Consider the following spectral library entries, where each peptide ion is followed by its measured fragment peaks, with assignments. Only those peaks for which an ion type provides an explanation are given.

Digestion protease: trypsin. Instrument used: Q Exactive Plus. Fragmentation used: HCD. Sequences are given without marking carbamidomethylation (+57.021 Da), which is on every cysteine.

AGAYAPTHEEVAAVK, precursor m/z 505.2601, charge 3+
110.071 179 imm H
129.066 454 b2
129.102 598 y1-18
130.086 300 y1-17
136.075 999 imm Y
141.101 54 internal-AP-28
143.117 67 internal-VA-28
147.112 558 y1
169.097 55 internal-AP
171.112 69 internal-VA
199.107 51 internal-PT
200.102 151 b3
207.112 317 internal-AY-28
235.106 176 internal-AY
246.180 143 y2
292.128 187 internal-GAY
317.218 51 y3
388.255 50 y4
441.736 284 y8^2
492.259 121 y9^2
540.786 495 y10^2
576.305 228 y11^2
616.370 48 y6
657.832 54 y12^2
693.316 61 internal-PTHEEV
745.407 137 y7
882.465 115 y8
983.511 73 y9
1080.565 144 y10
Confidence: 99%